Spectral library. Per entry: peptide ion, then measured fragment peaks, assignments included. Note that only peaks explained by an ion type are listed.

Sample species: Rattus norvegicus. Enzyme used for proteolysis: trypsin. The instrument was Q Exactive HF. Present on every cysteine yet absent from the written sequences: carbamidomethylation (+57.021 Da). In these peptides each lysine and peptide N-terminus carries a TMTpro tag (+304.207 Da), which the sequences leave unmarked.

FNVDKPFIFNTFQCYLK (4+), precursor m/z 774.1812
> 120.08: 25.6 immonium F
> 136.08: 15.1 immonium Y
> 198.09: 3.1 internal-NT-18
> 216.10: 3.3 internal-NT
> 217.13: 4.8 internal-PF-28
> 245.13: 5.8 internal-PF
> 262.12: 2.8 internal-FN
> 276.13: 3.8 internal-FQ
> 296.11: 6.0 internal-CY-28
> 305.21: 6.3 intact tag
> 324.10: 2.3 internal-CY
> 345.16: 5.7 internal-FNT-18
> 358.21: 3.9 internal-PFI
> 363.17: 3.8 internal-FNT
> 451.32: 49.9 y1
> 452.28: 4.1 b1
> 564.40: 40.6 y2
> 566.33: 6.5 b2
> 665.39: 5.3 b3
> 727.47: 23.8 y3
> 780.42: 17.4 b4
> 790.51: 2.4 internal-KPFI
> 887.50: 24.4 y4
> 1015.56: 8.4 y5
> 1184.73: 4.0 a5
> 1212.72: 100.0 b5
> 1309.78: 4.3 b6
> 1428.85: 12.0 a7
> 1456.84: 54.7 b7
> 1541.93: 15.0 a8
> 1569.93: 62.3 b8
> 1717.00: 29.0 b9
> 1803.05: 3.1 a10
> 1831.04: 27.1 b10
> 1904.09: 3.8 a11
> 1914.08: 24.9 b11-18
> 1932.09: 23.2 b11
> 2051.16: 3.6 a12
> 2061.14: 4.1 b12-18
> 2079.16: 6.9 b12
> 2207.21: 4.4 b13
> 2367.24: 2.6 b14
P(correct): 99%

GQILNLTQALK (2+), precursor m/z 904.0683
> 305.21: 11.6 intact tag
> 362.24: 7.4 b1
> 451.32: 33.1 y1
> 462.30: 4.5 a2
> 490.29: 25.3 b2
> 564.40: 16.3 y2
> 575.38: 9.4 a3
> 603.38: 26.4 b3
> 635.44: 17.5 y3
> 688.47: 3.5 a4
> 716.46: 25.2 b4
> 746.47: 3.7 y4-17
> 763.50: 12.4 y4
> 802.51: 3.4 a5
> 830.50: 31.5 b5
> 864.55: 20.4 y5
> 895.06: 3.8 p-18(2+)
> 915.59: 4.4 a6
> 943.59: 24.3 b6
> 977.63: 10.4 y6
> 1026.63: 3.8 b7-18
> 1044.64: 16.3 b7
> 1091.67: 16.1 y7
> 1154.68: 4.3 b8-18
> 1172.70: 12.9 b8
> 1204.76: 12.5 y8
> 1215.73: 3.5 a9
> 1243.73: 17.3 b9
> 1317.84: 4.2 y9
> 1356.82: 9.4 b10
> 1807.12: 100.0 p
P(correct): 99%

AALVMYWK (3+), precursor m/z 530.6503
> 136.08: 65.6 immonium Y
> 159.09: 32.9 immonium W
> 267.12: 8.1 internal-MY-28
> 295.11: 1.1 internal-MY
> 305.21: 5.5 intact tag
> 322.15: 4.4 internal-YW-28
> 348.26: 3.5 a1
> 350.15: 1.7 internal-YW
> 376.25: 11.2 b1
> 419.29: 1.9 a2
> 447.29: 34.5 b2
> 451.32: 62.6 y1
> 532.38: 7.4 a3
> 560.37: 91.3 b3
> 620.37: 15.7 y2-17
> 631.45: 7.0 a4
> 637.40: 58.7 y2
> 659.44: 100.0 b4
> 762.49: 6.3 a5
> 790.48: 42.1 b5
> 800.46: 20.9 y3
> 925.55: 2.5 a6
> 931.50: 4.7 y4
> 953.54: 4.4 b6
P(correct): 99%

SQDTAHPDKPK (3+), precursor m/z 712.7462
> 110.07: 27.6 immonium H
> 305.21: 17.4 intact tag
> 392.25: 6.3 b1
> 451.32: 7.2 y1
> 472.74: 3.8 b6(2+)
> 530.36: 4.7 y2-18
> 548.37: 40.2 y2
> 578.78: 3.7 b8(2+)
> 635.33: 23.5 b3
> 645.39: 8.2 internal-PDK
> 665.41: 8.5 y6(2+)
> 736.38: 15.9 b4
> 751.45: 8.3 y8(2+)
> 779.42: 4.9 a5
> 789.41: 4.1 b5-18
> 807.42: 49.6 b5
> 916.48: 21.6 a6
> 944.47: 48.8 b6
> 980.67: 35.1 y3
> 1156.55: 20.9 b8
> 1192.75: 100.0 y5
> 1560.86: 6.9 a9
> 1588.86: 16.3 b9
P(correct): 99%